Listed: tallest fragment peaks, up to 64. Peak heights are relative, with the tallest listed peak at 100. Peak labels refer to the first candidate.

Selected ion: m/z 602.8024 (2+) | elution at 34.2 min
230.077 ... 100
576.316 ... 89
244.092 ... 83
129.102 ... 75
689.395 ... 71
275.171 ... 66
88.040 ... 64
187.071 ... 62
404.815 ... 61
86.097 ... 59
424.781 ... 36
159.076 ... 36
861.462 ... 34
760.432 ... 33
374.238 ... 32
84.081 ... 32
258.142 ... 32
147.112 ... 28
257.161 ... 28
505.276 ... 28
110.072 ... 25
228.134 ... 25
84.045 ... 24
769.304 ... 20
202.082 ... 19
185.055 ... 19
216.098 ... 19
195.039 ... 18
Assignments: 230.077 -> b2, 576.316 -> y5, 129.102 -> y1-H2O, 689.395 -> y6, 275.171 -> y2, 88.040 -> a1, 86.097 -> imm. L/I, 760.432 -> y7, 374.238 -> y3, 84.081 -> imm. K-NH3, 258.142 -> y2-NH3, 147.112 -> y1, 257.161 -> y2-H2O, 505.276 -> y4, 228.134 -> internal-VQ, 84.045 -> imm. Q-NH3, 202.082 -> a2, 216.098 -> internal-NT
ID: DNTNALAMVQK (99%)
Modifications: none; Chemical formula: C49H85N15O18S; Error: -1.3 ppm; Backbone bonds with an ion: 8 of 10; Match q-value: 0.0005; Observed mass: 1203.590 Da

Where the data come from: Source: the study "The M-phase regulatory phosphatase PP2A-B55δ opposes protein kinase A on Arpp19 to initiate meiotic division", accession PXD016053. The sample was obtained from Xenopus laevis. Proteolysis was carried out with trypsin. Acquisition was done on Q Exactive Plus.